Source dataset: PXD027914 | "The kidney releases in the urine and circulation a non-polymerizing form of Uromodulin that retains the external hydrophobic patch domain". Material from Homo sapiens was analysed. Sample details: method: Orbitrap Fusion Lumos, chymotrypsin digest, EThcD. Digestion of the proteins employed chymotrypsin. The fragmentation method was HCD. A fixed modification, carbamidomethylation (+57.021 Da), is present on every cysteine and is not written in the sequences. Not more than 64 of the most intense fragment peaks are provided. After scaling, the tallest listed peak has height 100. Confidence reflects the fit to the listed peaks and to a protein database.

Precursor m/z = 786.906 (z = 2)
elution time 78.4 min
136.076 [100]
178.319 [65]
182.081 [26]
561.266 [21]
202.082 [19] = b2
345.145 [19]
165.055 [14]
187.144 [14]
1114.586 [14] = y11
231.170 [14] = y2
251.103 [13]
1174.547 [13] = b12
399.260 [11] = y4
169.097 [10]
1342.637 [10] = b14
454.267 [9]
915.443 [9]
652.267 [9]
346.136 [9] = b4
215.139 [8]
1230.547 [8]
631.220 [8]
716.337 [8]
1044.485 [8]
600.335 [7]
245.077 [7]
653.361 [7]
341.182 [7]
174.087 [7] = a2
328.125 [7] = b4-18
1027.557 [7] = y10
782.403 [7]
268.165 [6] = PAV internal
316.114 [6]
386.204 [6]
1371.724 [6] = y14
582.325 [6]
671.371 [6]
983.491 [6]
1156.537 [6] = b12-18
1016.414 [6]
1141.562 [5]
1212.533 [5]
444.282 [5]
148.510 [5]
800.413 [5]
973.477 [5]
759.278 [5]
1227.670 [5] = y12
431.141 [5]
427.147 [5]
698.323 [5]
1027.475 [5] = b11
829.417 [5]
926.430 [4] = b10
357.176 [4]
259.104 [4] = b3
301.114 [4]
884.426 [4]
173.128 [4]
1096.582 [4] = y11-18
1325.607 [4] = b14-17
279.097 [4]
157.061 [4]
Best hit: NSGSLSSGVHTFPAVL 99%
Mods: none | Chemical formula: C69H109N19O23 | Monoisotopic mass: 1571.7944 Da | Explained intensity: 23% | Bonds covered: 9 of 15 | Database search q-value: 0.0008 | Order not fixed by the main ion series: N1-S2, S7-H10, P13-A14, V15-L16